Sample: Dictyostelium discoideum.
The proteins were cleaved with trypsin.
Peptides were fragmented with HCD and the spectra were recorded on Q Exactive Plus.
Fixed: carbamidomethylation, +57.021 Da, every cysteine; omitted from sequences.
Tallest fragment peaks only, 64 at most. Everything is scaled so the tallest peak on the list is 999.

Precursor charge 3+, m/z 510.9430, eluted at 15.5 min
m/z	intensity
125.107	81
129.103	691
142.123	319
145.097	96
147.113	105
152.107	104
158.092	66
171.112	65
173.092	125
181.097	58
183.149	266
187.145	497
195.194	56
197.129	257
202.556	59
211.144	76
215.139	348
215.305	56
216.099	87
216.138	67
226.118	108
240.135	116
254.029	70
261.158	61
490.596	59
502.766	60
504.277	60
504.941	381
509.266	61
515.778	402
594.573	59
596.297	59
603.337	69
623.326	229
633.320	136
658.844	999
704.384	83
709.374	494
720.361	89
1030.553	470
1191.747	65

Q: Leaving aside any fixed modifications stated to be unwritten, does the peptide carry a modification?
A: None to report.

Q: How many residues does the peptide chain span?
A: 14 residues.

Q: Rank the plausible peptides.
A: LTASQPTQTVDKNK
Probability: 0.99
Close rivals: nothing close

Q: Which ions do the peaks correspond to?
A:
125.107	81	n/a
129.103	691	y1-H2O
142.123	319	n/a
145.097	96	internal-TA-CO
147.113	105	y1
152.107	104	n/a
158.092	66	n/a
171.112	65	n/a
173.092	125	internal-TA
181.097	58	n/a
183.149	266	n/a
187.145	497	a2
195.194	56	n/a
197.129	257	b2-H2O
202.556	59	n/a
211.144	76	n/a
215.139	348	b2
215.305	56	n/a
216.099	87	internal-SQ
216.138	67	n/a
226.118	108	internal-QP
240.135	116	n/a
254.029	70	n/a
261.158	61	y2
490.596	59	n/a
502.766	60	n/a
504.277	60	y4
504.941	381	prec-H2O 3+
509.266	61	n/a
515.778	402	y9 2+
594.573	59	n/a
596.297	59	n/a
603.337	69	n/a
623.326	229	y11 2+
633.320	136	n/a
658.844	999	y12 2+
704.384	83	n/a
709.374	494	y13 2+
720.361	89	n/a
1030.553	470	y9
1191.747	65	n/a

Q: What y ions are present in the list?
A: y1, y2, y4, y9, y11, y12 and y13.

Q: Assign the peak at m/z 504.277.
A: What appears at m/z 504.277 is y4, namely the last 4 residues (DKNK), charge 1+.